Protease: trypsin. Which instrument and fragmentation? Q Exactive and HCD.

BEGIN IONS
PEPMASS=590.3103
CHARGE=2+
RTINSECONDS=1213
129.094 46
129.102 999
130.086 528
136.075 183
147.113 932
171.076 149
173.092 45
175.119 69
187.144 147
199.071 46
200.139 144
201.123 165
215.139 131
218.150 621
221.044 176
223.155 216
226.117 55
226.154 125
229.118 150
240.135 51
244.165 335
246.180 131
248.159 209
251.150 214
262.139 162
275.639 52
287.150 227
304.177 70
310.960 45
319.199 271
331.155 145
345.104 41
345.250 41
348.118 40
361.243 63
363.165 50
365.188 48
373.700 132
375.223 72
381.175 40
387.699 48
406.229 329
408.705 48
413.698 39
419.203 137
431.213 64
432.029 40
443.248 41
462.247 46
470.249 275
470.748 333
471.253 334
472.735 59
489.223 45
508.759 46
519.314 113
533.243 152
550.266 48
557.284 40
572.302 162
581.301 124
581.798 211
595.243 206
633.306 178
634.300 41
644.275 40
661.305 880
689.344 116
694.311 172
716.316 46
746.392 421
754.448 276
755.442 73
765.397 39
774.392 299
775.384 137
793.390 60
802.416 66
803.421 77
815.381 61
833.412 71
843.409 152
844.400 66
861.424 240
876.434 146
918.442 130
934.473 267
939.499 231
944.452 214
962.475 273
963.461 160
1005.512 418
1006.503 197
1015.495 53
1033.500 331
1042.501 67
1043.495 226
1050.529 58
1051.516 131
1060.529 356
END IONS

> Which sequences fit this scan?
  FRDNQISTAK | high, 99%

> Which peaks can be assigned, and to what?
129.102 -> y(1)-18 | 147.113 -> y(1) | 661.305 -> b(5) | 218.150 -> y(2) | 130.086 -> y(1)-17 | 746.392 -> a(6) | 1005.512 -> a(9) | 1033.500 -> b(9) | 406.229 -> y(4) | 774.392 -> b(6) | 962.475 -> b(8) | 319.199 -> y(3) | 934.473 -> a(8) | 861.424 -> b(7) | 287.150 -> b(2)-17 | 944.452 -> b(8)-18 | 581.798 -> precursor-17^2 | 633.306 -> a(5) | 201.123 -> y(2)-17 | 533.243 -> b(4) | 843.409 -> b(7)-18 | 876.434 -> y(8) | 331.155 -> b(5)^2 | 200.139 -> y(2)-18 | 419.203 -> b(3) | 581.301 -> precursor-18^2 | 519.314 -> y(5) | 304.177 -> b(2) | 844.400 -> b(7)-17 | 431.213 -> b(7)^2 | 472.735 -> b(8)-18^2 | 1015.495 -> b(9)-18 | 387.699 -> b(6)^2 | 173.092 -> int(TA) | 644.275 -> b(5)-17

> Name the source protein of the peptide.
Phospholipid-transporting ATPase IB (ATP8A2, Q9NTI2), residues 68 to 77.

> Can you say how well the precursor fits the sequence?
We calculate m/z 590.3095, so the error is +1.4 ppm.